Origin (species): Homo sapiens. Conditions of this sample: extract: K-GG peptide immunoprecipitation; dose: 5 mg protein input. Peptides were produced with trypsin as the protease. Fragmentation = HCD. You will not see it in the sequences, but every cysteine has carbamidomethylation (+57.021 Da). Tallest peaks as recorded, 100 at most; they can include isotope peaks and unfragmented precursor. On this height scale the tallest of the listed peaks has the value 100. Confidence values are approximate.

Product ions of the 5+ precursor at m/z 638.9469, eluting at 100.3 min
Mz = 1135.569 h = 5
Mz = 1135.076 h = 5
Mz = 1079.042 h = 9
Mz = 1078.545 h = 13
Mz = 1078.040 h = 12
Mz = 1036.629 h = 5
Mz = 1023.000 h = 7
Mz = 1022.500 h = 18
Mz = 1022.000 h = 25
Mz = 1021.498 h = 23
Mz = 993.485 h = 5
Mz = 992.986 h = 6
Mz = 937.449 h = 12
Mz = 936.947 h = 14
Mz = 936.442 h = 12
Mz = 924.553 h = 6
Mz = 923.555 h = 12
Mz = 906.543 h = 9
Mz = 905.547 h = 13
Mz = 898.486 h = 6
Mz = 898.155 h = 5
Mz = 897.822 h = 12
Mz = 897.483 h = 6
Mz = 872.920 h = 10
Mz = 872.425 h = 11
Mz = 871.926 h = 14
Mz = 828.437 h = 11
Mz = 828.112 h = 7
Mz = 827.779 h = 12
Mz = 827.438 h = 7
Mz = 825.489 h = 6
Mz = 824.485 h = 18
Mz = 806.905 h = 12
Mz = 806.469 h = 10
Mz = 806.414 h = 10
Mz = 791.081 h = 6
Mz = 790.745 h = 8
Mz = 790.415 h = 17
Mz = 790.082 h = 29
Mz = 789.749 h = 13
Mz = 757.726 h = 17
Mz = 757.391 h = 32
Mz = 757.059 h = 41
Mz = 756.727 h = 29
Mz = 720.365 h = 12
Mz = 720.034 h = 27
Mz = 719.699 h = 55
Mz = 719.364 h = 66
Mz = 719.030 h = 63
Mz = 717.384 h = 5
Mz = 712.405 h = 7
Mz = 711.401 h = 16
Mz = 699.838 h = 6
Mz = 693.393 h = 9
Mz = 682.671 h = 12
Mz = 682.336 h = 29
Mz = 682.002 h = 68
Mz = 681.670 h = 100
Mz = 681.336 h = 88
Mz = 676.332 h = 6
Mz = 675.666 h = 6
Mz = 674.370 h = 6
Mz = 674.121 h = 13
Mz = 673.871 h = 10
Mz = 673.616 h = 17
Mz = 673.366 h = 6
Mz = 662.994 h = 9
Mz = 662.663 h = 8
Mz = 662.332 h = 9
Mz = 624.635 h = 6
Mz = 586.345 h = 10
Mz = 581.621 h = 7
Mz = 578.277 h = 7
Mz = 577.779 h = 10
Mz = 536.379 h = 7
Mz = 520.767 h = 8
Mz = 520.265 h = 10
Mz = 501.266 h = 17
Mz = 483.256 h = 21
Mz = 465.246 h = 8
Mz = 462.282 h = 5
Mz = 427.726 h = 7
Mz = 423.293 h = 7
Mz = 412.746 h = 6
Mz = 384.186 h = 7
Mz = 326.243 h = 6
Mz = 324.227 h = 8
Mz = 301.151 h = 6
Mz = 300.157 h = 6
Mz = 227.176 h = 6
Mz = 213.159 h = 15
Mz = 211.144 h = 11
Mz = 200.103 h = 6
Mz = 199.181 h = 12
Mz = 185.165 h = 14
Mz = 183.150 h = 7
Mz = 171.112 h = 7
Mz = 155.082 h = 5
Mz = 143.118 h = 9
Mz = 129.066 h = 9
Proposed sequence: AGATTVPLLVLLGLEMTLKDDGQHMWRPK
Confidence: 99%
PTMs: none; Chemical formula: C143H236N38O40S2; Error: -1.9 ppm; Protein match: Diacylglycerol kinase alpha (DGKA, P23743); Residues: 183-211; Measured neutral mass: 3189.698 Da; Stretches of unproven order: A1-G2, T5-V6, P7-L8, T17-D20, G22-Q23, W26-K29
Labelled peaks:
- y4, 586.345
- y5, 717.384
- y6²⁺, 427.726
- y8²⁺, 520.265
- y9²⁺, 577.779
- y13²⁺, 806.414
- y14²⁺, 871.926
- y14³⁺, 581.621
- y15²⁺, 936.442
- y15³⁺, 624.635
- y16²⁺, 992.986
- y16³⁺, 662.332
- y17²⁺, 1021.498
- y17³⁺, 681.336
- y18²⁺, 1078.040
- y18³⁺, 719.030
- y19³⁺, 756.727
- y20³⁺, 789.749
- y21³⁺, 827.438
- y23³⁺, 897.483
- b2, 129.066
- b3, 200.103
- b4, 301.151
- b6, 501.266
- b8, 711.401
- b9, 824.485
- b10, 923.555
- b11, 1036.629
- b5-H2O, 384.186
- b6-H2O, 483.256
- b8-H2O, 693.393
- b9-H2O, 806.469
- b10-H2O, 905.547
- internal LG-CO, 143.118
- internal LG, 171.112
- internal PL-CO, 183.150
- internal LV-CO, 185.165
- internal LL-CO, 199.181
- internal PL, 211.144
- internal LV, 213.159
- internal LL, 227.176
- internal GLE, 300.157
- internal PLL, 324.227
- internal LLV, 326.243
- internal VPLL, 423.293
- internal PLLVL, 536.379
- y8²⁺+i, 520.767
- y9²⁺+i, 578.277
- y16³⁺+i, 662.663
- y16³⁺+2i, 662.994
- y17³⁺+i, 681.670
- y17³⁺+2i, 682.002
- y17³⁺+3i, 682.336
- b8+i, 712.405
- y18³⁺+i, 719.364
- y18³⁺+2i, 719.699
- y18³⁺+3i, 720.034
- y19³⁺+i, 757.059
- y19³⁺+2i, 757.391
- y19³⁺+3i, 757.726
- y20³⁺+i, 790.082
- y20³⁺+2i, 790.415
- y20³⁺+3i, 790.745
- b9+i, 825.489
- y21³⁺+i, 827.779
- y21³⁺+2i, 828.112
- y14²⁺+i, 872.425
- y14²⁺+2i, 872.920
- y23³⁺+i, 897.822
- y23³⁺+2i, 898.155
- y23³⁺+3i, 898.486
- b10-H2O+i, 906.543
- b10+i, 924.553
- y15²⁺+i, 936.947
- y15²⁺+2i, 937.449
- y16²⁺+i, 993.485
- y17²⁺+i, 1022.000
- y17²⁺+2i, 1022.500
- y17²⁺+3i, 1023.000
- y18²⁺+i, 1078.545
- y18²⁺+2i, 1079.042